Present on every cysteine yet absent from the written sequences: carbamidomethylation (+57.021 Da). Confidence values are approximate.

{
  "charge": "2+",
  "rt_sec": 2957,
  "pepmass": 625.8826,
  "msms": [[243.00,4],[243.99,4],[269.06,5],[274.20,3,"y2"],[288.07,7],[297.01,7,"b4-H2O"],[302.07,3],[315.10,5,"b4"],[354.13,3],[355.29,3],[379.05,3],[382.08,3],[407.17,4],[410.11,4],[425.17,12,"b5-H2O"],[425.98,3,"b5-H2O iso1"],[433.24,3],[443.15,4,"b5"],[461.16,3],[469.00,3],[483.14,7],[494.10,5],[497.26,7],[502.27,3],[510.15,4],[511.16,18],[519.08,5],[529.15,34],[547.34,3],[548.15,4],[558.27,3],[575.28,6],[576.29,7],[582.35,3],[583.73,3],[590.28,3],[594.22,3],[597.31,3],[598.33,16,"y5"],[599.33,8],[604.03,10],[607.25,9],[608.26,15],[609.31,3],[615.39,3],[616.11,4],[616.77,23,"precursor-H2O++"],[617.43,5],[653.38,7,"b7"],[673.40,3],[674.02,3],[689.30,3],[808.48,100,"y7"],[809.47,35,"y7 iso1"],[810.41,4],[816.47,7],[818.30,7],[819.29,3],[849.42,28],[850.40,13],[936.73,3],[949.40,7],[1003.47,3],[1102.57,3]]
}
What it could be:
#1 VGGTKPIPINVR - 99%
Modified residues: none
Elemental formula: C56H99N17O15
Mass error: -0.0 ppm
Share of listed intensity explained: 40%
Bond coverage: 4 of 11
Protein match: PAS domain S-box-containing protein (HNR31_000142, A0A7V9Z3S1)
Observed mass: 1249.751 Da

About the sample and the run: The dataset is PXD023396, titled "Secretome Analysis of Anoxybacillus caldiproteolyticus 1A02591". The biological material was derived from Thermaerobacillus caldiproteolyticus. Proteolytic enzyme: trypsin. Which instrument and fragmentation? LTQ Orbitrap Elite and CID. The fragment scans are low resolution (about ±0.5 m/z).